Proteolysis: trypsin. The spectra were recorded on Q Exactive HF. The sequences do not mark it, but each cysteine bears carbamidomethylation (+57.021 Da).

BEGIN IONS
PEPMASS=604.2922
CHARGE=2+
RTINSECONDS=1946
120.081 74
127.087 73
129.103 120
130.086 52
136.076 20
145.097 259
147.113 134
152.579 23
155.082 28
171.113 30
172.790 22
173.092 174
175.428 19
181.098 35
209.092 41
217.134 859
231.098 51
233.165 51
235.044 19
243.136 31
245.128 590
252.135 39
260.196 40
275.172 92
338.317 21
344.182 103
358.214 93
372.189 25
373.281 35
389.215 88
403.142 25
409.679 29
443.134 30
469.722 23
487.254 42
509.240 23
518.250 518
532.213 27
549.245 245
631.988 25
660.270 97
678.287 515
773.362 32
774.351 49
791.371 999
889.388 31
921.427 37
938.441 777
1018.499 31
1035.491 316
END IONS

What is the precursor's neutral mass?
It is 1206.570 Da, since (m/z − 1.00728) × 2 gives that value.

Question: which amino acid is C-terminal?
K = lysine.

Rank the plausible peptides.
{"ATPFIECNGAK": "high"}

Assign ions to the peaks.
791.371 y7 | 217.134 PF-CO internal | 938.441 y8 | 245.128 PF internal | 518.250 y9++ | 678.287 y6 | 1035.491 y9 | 145.097 a2 | 549.245 y5 | 173.092 b2 | 147.113 y1 | 129.103 y1-H2O | 660.270 y6-H2O | 358.214 PFI internal | 275.172 y3 | 389.215 y4 | 120.081 imm(F) | 130.086 y1-NH3 | 774.351 y7-NH3 | 487.254 PFIE internal | 252.135 b3-H2O | 773.362 y7-H2O | 155.082 b2-H2O | 532.213 y5-NH3 | 403.142 CNGA internal | 372.189 y4-NH3 | 509.240 y9-H2O++ | 469.722 y8++